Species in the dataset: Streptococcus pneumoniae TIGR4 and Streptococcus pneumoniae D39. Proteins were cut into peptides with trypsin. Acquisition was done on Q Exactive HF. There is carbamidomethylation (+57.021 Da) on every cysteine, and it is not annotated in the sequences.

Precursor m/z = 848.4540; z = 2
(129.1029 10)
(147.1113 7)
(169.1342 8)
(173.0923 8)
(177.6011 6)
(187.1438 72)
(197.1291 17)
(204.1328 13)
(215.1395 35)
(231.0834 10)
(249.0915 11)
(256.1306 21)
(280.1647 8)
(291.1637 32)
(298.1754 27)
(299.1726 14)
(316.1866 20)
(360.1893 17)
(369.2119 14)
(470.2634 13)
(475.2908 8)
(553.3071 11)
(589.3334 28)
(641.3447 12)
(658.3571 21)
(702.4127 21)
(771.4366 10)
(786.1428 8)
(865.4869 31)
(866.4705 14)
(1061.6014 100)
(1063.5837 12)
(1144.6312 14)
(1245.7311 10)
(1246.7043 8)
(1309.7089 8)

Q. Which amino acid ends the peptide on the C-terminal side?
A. Lysine, symbol K.

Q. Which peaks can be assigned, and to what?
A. 147.1113 is y1 +K, 204.1328 is y2 +G, 291.1637 is y3 +S, 475.2908 is y5 +AL, 589.3334 is y6 +N, 702.4127 is y7 +L, 865.4869 is y8 +Y, 1061.6014 is y10 +PV, 215.1395 is b2 +TL, 316.1866 is b3 +T, 129.1029 is y1-H2O, 1144.6312 is y11-CH4SO, 197.1291 is b2-H2O, 298.1754 is b3-H2O, 369.2119 is b4-H2O, 470.2634 is b5-H2O, 187.1438 is a2, 173.0923 is int TA, 249.0915 is int TM(+15.99), 299.1726 is int LNA, 360.1893 is int PVY, 658.3571 is int PVYLNA

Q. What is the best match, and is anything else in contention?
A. TLTATM(+15.99)PVYLNALSGK
Conf.: near certain, 99%
Other candidates: -

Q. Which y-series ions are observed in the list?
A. y1, y2, y3, y5, y6, y7, y8 and y10.